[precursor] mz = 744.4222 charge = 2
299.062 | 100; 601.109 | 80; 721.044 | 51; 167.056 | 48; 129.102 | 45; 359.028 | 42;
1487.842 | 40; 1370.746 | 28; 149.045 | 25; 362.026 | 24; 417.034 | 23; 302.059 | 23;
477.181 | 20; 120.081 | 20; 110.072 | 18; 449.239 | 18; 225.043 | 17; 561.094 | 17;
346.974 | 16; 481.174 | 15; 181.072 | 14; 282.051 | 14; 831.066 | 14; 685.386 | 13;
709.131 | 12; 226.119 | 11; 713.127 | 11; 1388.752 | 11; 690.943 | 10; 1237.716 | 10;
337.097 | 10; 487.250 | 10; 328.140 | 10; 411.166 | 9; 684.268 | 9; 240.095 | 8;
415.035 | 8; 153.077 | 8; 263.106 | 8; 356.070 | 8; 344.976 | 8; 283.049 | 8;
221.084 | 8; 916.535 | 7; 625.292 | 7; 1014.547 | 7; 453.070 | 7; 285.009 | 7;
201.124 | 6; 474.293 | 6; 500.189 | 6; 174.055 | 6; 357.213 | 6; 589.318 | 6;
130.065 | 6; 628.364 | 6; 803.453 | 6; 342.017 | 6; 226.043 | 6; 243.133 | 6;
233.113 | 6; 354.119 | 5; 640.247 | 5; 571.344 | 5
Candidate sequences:
#1 [Acetyl]-SLSNKLTLDKLDV, probability 0.90
PTMs: acetylation on the N-terminus; Precursor error: +3.7 ppm; Explained intensity: 10%; Bond coverage: 7 of 12; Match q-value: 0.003; From protein: Phosphoglycerate kinase 1 (PGK1, P00558); Residues: 2-14; Precursor neutral mass: 1486.830 Da; Residues whose order the peaks leave open: S1-L2, S3-K5, T7-L8, K10-L11
What each peak is: b12 = 1370.75, b6 = 685.39, b11-H2O = 1237.72, y8 = 916.54, b9 = 1014.55, y4 = 474.29, y5 = 589.32, b11 2+ = 628.36, y7 = 803.45, b2 = 243.13, y2 = 233.11

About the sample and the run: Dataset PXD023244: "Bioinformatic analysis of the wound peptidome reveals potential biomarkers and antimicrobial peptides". The sample analysed here came from Homo sapiens. Which protease was used? None; the peptides were measured undigested.